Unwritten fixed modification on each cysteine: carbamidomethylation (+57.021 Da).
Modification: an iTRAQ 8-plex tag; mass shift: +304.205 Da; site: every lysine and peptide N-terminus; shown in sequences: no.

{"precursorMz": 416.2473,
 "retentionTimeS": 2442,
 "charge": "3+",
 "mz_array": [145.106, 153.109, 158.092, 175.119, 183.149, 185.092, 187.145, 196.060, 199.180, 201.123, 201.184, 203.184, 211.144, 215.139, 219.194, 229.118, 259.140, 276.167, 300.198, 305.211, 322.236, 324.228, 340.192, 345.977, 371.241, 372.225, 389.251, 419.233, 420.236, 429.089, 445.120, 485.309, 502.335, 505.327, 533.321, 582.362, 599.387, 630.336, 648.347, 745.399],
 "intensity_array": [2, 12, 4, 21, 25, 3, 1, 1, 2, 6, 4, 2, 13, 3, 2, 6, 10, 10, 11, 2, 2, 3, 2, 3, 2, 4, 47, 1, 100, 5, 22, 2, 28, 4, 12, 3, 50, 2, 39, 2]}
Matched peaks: 420.236 b(1), 599.387 y(5), 389.251 y(3), 648.347 b(3), 502.335 y(4), 183.149 internal PI-CO, 175.119 y(1), 211.144 internal PI, 533.321 b(2), 300.198 y(5)^2+, 259.140 y(2)-NH3, 276.167 y(2), 201.123 internal ID-CO, 229.118 internal ID, 372.225 y(3)-NH3, 158.092 y(1)-NH3, 505.327 a(2), 215.139 internal IT, 582.362 y(5)-NH3, 324.228 internal PII, 630.336 b(3)-H2O, 371.241 y(3)-H2O, 745.399 b(4), 305.211 tag ion, 485.309 y(4)-NH3, 187.145 internal IT-CO
Proposed peptide: DIDPIITR
Assignment confidence: firm
Modifications: only the fixed ones
Molecular formula: C48[13C]7H95N14[15N]O17
Intensity explained: 87%
Cleavages seen: 7 of 7
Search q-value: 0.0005
Measured neutral mass: 1245.720 Da

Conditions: Organism(s): Rattus rattus. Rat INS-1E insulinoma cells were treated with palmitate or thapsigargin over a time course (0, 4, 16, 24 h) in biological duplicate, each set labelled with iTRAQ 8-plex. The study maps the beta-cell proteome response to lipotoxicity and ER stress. Sample conditions: material: INS-1E insulinoma cells; strain: INS-1E. The peptides come from proteins digested with trypsin. Tandem mass spectra were obtained on LTQ Orbitrap Velos by means of HCD fragmentation.